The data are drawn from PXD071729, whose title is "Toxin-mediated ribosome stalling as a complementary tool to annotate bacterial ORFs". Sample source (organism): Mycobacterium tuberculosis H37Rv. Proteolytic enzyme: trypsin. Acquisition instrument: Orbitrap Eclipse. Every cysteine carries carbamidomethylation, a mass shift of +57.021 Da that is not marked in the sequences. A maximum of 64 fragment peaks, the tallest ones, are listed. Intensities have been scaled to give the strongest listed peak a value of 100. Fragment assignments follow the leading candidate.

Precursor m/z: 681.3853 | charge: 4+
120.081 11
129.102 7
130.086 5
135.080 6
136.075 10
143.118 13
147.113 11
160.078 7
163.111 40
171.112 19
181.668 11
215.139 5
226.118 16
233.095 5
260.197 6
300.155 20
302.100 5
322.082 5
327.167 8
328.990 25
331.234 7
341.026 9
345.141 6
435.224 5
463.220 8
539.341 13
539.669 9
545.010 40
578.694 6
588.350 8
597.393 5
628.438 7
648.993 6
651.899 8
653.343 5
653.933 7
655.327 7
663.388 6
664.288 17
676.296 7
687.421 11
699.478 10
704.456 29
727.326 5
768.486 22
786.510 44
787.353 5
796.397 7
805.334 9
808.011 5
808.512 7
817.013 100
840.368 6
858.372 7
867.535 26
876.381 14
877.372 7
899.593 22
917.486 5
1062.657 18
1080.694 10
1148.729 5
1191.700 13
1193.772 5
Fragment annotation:
147.11 → y1
260.20 → y2
331.23 → y3
1080.69 → y10
1193.77 → y11
597.39 → y11^2
653.93 → y12^2
704.46 → y13^2
768.49 → y14^2
817.01 → y15^2
545.01 → y15^3
867.54 → y16^2
578.69 → y16^3
233.10 → b2
676.30 → b6
805.33 → b7
876.38 → b8
129.10 → y1-H2O
130.09 → y1-NH3
808.01 → y15-H2O^2
858.37 → b8-H2O
215.14 → internal IT
226.12 → internal PQ
327.17 → internal TPQ
345.14 → internal TQD
808.51 → y15-H2O^2 isotope
Possible identities:
1. MTTQDVEAITPQTLINIRPVVAAIK: 0.99
Modifications: none
Elemental formula: C120H208N32O37S
Theoretical neutral mass: 2721.5099 Da
Backbone bonds with an ion: 14 of 24
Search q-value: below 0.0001
Protein match: DNA-directed RNA polymerase subunit beta (rpoB, P9WGY9)
Residues: 404-428
Protein's organism: Mycobacterium tuberculosis
Order not shown by the fragments: M1-T2, T3-V6, N16-A22
Further peaks fit a co-eluting peptide: VAEYISALALLAK [z=2] - b2 171.11, b3 300.16, b4 463.22, y6 628.44, y7 699.48, y8 786.51, y9 899.59, y10 1062.66, y11 1191.70